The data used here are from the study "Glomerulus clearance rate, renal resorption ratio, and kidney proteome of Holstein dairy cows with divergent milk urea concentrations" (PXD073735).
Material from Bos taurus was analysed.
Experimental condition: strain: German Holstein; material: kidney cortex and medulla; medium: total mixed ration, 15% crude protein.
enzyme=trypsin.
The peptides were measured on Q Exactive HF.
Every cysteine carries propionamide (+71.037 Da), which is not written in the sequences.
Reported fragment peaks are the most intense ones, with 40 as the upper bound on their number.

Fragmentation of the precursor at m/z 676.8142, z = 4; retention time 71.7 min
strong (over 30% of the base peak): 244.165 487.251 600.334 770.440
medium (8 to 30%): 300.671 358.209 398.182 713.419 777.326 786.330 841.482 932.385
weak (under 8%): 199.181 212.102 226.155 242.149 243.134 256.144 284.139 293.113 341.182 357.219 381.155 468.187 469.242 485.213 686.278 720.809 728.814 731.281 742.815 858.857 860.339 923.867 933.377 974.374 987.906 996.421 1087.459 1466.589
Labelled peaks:
212.102 b2
226.155 y2-18
242.149 int. AGI
243.134 int. LE
244.165 y2
256.144 int. PW-28
284.139 int. PW
293.113 int. YE
300.671 y5^2+
341.182 y3-17
358.209 y3
381.155 b3-17
398.182 b3
468.187 b4-17
469.242 y4-18
485.213 b4
487.251 y4
600.334 y5
686.278 b11^2+
713.419 y6
731.281 b6
742.815 b12^2+
770.440 y7
777.326 b13-18^2+
786.330 b13^2+
841.482 y8
858.857 b14-18^2+
923.867 b15-17^2+
932.385 b15^2+
974.374 b8
987.906 b17-17^2+
996.421 b17^2+
1087.459 b9
Rank 1: NPWSMDENLM(+15.99)HISYEAGILENPK [confident, 98%]
PTMs: oxidation on M10
Precursor mass error: -1.2 ppm
Matched intensity: 94%
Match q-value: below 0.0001
Measured neutral mass: 2703.228 Da